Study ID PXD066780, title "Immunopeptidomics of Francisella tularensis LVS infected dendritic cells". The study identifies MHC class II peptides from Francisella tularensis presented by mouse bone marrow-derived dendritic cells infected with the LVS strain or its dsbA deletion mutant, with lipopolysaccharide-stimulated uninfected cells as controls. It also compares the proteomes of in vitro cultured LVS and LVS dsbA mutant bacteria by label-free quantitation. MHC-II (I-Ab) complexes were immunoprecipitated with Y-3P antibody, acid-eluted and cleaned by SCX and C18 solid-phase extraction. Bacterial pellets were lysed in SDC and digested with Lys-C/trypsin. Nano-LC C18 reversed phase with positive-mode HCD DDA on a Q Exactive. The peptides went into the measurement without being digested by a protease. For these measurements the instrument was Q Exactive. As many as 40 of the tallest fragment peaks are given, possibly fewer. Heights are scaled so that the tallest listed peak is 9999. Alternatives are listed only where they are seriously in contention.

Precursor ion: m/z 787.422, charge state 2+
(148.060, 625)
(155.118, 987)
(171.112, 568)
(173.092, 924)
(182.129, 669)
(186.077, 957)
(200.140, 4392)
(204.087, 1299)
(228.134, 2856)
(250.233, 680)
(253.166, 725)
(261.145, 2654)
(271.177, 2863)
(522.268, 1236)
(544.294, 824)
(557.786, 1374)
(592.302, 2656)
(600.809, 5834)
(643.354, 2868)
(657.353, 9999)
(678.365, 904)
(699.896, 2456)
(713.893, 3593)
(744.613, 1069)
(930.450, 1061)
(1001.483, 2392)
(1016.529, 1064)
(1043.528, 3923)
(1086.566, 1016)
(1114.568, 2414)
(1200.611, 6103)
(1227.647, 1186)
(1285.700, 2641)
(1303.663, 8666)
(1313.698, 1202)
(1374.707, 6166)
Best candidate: AKAPYRASGPSNLLE
How sure: 99%
Modified residues: none
Elemental formula: C69H112N20O22
Monoisotopic mass: 1572.8260 Da
Protein match: T-cell-interacting, activating receptor on myeloid cells protein 1 (Tarm1, B6A8R8)
Position in protein: 201-215
Protein's organism: Mus musculus
Order not fixed by the main ion series: A1-K2, P4-S11
Ion assignments: 657.35 (b13^2); 1303.66 (y12); 1374.71 (y13); 1200.61 (b12); 600.81 (b12^2); 200.14 (b2); 713.89 (b14^2); 271.18 (b3); 228.13 (int. NL); 592.30 (b12-NH3^2); 261.15 (y2); 1285.70 (a13); 1313.70 (b13); 1086.57 (b11); 253.17 (b3-H2O); 182.13 (b2-H2O); 148.06 (y1)